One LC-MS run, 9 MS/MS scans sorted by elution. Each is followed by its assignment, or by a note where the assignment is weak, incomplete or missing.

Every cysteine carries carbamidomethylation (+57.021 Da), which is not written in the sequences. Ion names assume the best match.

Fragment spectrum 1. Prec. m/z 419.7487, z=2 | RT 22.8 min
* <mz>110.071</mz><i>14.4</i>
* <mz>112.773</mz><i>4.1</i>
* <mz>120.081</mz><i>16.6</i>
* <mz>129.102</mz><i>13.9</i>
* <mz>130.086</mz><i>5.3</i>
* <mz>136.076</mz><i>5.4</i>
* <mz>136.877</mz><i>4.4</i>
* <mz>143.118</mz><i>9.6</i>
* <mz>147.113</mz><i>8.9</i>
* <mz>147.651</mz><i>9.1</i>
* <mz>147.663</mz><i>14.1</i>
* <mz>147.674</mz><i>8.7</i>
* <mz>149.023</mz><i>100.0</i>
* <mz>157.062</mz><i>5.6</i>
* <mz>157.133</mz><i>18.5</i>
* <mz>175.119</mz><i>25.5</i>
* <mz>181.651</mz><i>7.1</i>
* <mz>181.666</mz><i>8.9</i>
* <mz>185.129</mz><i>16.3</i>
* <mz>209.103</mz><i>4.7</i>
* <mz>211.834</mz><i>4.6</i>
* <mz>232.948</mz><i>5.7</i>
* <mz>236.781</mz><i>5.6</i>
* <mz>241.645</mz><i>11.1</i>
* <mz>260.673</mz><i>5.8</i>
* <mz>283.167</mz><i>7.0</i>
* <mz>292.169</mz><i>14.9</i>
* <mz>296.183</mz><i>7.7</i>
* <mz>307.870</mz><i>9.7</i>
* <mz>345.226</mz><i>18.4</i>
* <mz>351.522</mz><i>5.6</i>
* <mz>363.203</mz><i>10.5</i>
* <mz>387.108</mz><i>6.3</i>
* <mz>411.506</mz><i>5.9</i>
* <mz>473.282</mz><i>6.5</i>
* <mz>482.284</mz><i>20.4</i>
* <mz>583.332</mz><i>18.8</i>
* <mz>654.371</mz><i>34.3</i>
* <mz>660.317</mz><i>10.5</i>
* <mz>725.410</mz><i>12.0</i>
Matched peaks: 110.071 = imm H; 157.133 = a(2); 175.119 = y(1); 185.129 = b(2); 209.103 = int. HA; 241.645 = y(4)^2; 283.167 = y(5)-H2O^2; 292.169 = y(5)^2; 345.226 = y(3); 363.203 = y(7)^2; 482.284 = y(4); 583.332 = y(5); 654.371 = y(6); 725.410 = y(7)
Peptide matches:
  LAATHAVR [99%]
Bonds covered: 6 of 7
Source protein: Hydroxylase (Rv3094c, O05773)
Measured neutral mass: 837.483 Da

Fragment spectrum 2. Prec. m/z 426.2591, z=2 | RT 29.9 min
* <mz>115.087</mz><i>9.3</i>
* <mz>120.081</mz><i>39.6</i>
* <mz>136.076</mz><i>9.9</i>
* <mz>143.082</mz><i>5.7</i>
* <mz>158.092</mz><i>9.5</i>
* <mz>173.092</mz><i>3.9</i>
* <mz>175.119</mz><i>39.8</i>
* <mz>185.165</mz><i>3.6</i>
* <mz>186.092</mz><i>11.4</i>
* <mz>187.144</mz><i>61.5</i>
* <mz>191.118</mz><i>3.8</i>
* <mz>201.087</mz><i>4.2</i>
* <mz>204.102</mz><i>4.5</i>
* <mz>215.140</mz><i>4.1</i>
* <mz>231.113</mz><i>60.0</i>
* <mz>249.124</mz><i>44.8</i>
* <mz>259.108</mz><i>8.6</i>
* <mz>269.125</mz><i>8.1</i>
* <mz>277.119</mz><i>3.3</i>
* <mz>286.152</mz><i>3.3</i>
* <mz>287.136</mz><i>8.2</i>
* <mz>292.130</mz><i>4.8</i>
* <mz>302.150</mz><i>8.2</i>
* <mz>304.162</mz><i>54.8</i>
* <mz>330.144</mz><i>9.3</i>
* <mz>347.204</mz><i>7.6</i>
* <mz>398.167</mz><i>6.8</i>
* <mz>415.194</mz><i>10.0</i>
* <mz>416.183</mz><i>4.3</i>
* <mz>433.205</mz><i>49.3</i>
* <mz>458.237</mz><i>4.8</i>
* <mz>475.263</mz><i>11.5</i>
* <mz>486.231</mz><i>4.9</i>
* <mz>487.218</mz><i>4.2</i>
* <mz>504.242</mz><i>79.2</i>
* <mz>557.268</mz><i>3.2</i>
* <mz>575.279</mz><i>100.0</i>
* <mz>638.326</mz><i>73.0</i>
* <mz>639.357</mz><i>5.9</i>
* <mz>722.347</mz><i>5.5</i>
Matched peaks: 158.092 = y(1)-NH3; 175.119 = y(1); 185.165 = a(2); 639.357 = y(5)
Peptide matches:
  VIVVEHR [65%]
  VIVVHER [25%]
Measured neutral mass: 850.504 Da
Probable second peptide in the scan: EFAAEER, charge 2, m/z 426.20; its peaks: 277.119 = b(2); 304.162 = y(2); 433.205 = y(3); 504.242 = y(4); 575.279 = y(5); 722.347 = y(6)

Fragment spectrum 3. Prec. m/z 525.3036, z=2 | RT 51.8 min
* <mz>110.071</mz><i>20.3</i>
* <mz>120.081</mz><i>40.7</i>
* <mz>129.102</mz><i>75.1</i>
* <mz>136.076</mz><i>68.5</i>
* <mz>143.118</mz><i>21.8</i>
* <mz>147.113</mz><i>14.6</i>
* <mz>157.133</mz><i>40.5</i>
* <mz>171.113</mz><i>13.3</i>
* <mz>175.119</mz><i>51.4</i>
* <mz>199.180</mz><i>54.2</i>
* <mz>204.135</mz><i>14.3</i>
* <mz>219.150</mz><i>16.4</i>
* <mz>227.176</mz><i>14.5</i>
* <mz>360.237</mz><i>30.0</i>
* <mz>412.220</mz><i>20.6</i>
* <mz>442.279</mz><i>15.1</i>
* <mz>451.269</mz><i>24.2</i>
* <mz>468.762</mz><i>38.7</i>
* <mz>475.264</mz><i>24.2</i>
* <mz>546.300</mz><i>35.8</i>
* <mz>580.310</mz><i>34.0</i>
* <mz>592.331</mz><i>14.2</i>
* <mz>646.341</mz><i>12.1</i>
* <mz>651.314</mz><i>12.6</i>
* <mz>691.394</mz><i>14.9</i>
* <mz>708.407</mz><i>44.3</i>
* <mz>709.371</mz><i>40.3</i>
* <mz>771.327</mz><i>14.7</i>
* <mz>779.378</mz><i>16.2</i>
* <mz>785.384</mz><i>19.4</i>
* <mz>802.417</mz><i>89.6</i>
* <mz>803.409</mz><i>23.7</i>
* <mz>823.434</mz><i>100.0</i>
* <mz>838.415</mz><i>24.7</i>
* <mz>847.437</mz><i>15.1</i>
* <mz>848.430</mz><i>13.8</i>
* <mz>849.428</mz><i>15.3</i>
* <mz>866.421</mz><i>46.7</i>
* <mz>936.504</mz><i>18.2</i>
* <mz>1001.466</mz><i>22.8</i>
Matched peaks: 136.076 = imm Y; 175.119 = y(1); 199.180 = a(2); 227.176 = b(2); 412.220 = y(6)^2; 451.269 = y(3); 468.762 = y(7)^2; 580.310 = y(4); 708.407 = y(5); 823.434 = y(6)
Peptide matches:
  LLDKEYLR [99%]
Bonds covered: 6 of 7
Source protein: Glutathione hydrolase proenzyme (ggtA, I6X9S5)
Measured neutral mass: 1048.593 Da

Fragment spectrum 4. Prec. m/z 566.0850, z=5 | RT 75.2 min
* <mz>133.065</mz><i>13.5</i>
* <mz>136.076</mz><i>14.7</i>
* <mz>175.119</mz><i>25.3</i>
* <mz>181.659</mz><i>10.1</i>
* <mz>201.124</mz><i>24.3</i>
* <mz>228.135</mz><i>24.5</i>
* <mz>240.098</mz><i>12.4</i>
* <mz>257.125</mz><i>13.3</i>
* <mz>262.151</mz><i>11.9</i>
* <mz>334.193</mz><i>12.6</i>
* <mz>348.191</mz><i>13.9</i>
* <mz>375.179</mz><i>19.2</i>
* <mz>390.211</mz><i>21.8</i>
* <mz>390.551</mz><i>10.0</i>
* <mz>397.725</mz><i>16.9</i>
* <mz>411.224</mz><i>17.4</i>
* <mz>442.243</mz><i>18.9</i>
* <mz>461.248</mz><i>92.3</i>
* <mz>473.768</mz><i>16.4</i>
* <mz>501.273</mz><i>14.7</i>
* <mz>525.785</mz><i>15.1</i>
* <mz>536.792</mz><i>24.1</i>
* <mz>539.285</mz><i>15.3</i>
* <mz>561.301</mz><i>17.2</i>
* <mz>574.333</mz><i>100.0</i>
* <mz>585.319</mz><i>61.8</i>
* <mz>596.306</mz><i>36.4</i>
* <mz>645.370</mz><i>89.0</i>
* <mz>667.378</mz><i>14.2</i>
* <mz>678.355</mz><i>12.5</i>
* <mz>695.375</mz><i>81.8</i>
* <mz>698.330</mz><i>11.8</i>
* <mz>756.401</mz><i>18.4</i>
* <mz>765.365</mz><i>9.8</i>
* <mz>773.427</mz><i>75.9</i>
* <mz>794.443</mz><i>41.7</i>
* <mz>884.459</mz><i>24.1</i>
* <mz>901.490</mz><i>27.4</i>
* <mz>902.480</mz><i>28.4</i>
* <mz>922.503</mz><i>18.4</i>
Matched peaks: 175.119 = y(1); 390.551 = y(10)^3; 501.273 = y(8)^2; 536.792 = y(9)^2; 585.319 = y(10)^2; 698.330 = b(7); 765.365 = b(16)^2
Peptide matches:
  AGGHFEVVSPHAPAGDQPAAIDELERR [60%]
  anything else [40%]
Measured neutral mass: 2825.389 Da

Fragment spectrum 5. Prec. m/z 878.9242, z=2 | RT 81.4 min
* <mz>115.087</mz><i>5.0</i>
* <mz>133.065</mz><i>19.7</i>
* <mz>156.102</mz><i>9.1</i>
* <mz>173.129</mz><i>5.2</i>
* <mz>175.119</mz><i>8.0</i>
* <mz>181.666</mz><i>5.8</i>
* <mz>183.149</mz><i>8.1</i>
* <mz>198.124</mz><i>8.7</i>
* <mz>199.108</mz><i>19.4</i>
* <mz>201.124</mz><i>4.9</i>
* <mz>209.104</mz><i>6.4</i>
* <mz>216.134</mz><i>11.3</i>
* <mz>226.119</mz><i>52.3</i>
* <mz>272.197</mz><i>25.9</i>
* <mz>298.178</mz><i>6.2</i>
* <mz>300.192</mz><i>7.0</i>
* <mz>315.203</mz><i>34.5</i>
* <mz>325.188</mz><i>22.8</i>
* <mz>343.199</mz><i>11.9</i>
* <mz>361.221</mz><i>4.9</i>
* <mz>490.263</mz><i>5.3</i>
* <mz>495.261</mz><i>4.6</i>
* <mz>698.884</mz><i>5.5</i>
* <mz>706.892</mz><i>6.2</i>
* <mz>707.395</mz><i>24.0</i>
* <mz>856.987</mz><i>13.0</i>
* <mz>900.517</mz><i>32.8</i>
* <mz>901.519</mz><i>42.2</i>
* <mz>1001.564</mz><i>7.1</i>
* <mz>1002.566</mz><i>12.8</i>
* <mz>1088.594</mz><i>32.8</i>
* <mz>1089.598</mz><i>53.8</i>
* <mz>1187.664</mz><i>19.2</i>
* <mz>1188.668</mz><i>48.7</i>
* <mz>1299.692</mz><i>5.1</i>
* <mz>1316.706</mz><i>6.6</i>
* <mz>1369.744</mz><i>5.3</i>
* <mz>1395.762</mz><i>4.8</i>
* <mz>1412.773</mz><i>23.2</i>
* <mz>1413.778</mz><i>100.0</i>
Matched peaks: 209.104 = b(2)
Peptide matches:
  HAIACPDPVM[Oxidation]YLEPK [45%]
  anything else [55%]
Measured neutral mass: 1755.834 Da

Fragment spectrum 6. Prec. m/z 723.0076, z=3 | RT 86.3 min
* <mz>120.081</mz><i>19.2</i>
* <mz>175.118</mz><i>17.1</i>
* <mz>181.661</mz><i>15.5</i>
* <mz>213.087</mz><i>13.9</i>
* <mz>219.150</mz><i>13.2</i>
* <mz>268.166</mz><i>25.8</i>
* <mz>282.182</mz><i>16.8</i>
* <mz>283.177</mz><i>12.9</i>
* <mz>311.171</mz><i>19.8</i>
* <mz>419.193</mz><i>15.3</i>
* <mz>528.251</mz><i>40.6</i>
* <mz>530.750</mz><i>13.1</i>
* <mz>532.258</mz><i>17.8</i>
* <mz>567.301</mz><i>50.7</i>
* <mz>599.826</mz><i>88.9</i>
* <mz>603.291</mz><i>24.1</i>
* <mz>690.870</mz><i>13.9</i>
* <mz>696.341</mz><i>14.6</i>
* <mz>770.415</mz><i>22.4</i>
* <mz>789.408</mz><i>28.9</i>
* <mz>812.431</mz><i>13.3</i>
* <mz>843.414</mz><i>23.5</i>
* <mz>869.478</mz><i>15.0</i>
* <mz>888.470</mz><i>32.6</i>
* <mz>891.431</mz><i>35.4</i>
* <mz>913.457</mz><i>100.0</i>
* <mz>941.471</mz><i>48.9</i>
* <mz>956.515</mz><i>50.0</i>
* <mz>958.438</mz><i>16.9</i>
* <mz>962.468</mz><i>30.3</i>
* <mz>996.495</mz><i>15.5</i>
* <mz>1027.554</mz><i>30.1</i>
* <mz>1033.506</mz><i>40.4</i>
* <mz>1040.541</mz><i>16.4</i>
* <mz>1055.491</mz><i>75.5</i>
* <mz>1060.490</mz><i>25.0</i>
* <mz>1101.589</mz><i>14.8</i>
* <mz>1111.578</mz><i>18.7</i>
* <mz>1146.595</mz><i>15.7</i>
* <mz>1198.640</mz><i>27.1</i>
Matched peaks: 120.081 = imm F; 175.118 = y(1); 603.291 = y(6)
Peptide matches:
  VYQQQALDAFDADVAAGDNR [60%]
  anything else [40%]
Measured neutral mass: 2166.001 Da
Probable second peptide in the scan: FIHTVVDEVAPDFEPAHSR, charge 3, m/z 722.69; its peaks: 567.301 = y(5); 696.341 = y(6); 812.431 = b(7); 843.414 = y(7); 941.471 = b(8); 958.438 = y(8); 1040.541 = b(9); 1055.491 = y(9); 1111.578 = b(10)

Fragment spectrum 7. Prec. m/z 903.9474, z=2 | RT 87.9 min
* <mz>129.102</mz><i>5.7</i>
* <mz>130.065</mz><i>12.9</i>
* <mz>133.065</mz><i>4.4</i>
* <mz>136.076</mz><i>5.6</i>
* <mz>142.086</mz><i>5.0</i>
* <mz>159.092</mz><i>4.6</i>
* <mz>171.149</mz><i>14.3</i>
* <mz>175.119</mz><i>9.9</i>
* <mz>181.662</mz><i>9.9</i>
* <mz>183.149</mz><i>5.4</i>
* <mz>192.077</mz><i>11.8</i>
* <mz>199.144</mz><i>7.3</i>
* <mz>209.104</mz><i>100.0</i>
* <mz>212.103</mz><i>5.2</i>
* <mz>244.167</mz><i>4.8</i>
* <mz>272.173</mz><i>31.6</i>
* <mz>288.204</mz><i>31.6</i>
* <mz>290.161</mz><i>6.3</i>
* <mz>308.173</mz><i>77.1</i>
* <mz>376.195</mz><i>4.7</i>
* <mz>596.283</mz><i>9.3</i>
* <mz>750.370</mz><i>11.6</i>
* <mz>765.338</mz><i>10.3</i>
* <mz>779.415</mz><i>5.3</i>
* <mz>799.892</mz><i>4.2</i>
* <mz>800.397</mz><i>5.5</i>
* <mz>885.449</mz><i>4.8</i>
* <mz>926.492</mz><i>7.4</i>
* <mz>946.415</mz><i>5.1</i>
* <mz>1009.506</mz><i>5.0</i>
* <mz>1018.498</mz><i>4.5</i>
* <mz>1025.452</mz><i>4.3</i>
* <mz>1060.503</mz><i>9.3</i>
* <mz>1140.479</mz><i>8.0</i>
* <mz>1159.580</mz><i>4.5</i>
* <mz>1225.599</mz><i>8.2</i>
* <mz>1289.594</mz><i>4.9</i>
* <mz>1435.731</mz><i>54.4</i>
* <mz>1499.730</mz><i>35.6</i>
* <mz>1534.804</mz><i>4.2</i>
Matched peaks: 136.076 = imm Y; 175.119 = y(1); 209.104 = b(2); 288.204 = y(2); 290.161 = b(3)-H2O; 308.173 = b(3); 750.370 = y(13)^2; 779.415 = y(7); 799.892 = y(14)^2; 800.397 = y(14)^2 M+1; 1289.594 = y(11); 1435.731 = y(13)-CH4SO; 1499.730 = y(13); 1534.804 = y(14)-CH4SO
Peptide matches:
  AHVPLSEM[Oxidation]FGYVGDLR [90%]
Bonds covered: 6 of 15
Source protein: Elongation factor G (fusA, P9WNM7)
Measured neutral mass: 1805.880 Da

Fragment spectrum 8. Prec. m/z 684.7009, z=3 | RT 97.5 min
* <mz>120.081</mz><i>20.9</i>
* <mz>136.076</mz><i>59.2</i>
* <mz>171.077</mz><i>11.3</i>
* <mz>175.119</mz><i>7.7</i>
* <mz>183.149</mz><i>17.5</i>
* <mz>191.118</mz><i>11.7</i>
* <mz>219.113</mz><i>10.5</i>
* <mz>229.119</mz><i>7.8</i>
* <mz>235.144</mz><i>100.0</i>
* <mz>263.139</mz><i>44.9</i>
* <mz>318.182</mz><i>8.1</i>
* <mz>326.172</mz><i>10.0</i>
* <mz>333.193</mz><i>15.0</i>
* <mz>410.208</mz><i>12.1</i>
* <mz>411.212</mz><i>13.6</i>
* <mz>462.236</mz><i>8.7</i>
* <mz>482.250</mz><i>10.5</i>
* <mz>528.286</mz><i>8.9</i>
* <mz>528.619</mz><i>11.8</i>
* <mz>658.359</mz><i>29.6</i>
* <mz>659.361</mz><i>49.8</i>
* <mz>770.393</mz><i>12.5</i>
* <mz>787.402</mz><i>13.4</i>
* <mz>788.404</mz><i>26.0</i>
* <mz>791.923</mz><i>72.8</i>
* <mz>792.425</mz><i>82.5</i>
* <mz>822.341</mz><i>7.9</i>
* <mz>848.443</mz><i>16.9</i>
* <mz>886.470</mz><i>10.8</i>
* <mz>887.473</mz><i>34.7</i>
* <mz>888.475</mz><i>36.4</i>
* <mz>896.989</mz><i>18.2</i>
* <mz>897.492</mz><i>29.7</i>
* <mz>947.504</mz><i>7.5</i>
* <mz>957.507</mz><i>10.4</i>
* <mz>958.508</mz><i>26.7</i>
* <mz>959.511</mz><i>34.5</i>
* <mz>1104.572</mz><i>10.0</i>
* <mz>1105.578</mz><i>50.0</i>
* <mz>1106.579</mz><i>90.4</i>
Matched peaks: 171.077 = b(2)-H2O; 175.119 = y(1); 791.923 = y(14)^2; 792.425 = y(14)^2 M+1; 887.473 = y(7); 888.475 = y(16)-NH3^2; 896.989 = y(16)^2; 897.492 = y(16)^2 M+1
Peptide matches:
  TSAPIPDITATPAWDALRR [60%]
  anything else [40%]
Measured neutral mass: 2051.081 Da

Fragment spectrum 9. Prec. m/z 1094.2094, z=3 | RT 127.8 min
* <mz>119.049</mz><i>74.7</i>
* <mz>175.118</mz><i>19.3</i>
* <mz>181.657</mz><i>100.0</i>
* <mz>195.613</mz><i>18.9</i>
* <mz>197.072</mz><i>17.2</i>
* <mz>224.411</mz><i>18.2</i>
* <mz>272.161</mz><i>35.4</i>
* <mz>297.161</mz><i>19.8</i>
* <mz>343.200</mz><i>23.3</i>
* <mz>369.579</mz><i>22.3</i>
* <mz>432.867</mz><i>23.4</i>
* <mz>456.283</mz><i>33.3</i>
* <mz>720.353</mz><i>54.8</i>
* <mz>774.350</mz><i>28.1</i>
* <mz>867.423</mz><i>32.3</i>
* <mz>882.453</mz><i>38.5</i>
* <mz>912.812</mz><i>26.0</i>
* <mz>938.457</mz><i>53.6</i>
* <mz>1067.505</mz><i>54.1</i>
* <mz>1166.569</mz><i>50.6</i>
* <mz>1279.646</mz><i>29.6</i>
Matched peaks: 175.118 = y(1); 272.161 = b(3); 456.283 = b(5); 720.353 = y(6); 867.423 = y(7); 938.457 = y(8); 1067.505 = y(9); 1166.569 = y(10); 1279.646 = y(11)
Peptide matches:
  TAVIAPPVETTSAVQEYDELVEAFSETLDR [90%]
Bonds covered: 9 of 29
Source protein: Uncharacterized NTE family protein Rv2565 (Rv2565, P9WIY7)
Measured neutral mass: 3279.606 Da

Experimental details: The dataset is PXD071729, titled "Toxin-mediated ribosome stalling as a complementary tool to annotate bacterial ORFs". Species: Mycobacterium tuberculosis H37Rv. The proteins had been digested by trypsin. Instrument = Orbitrap Eclipse.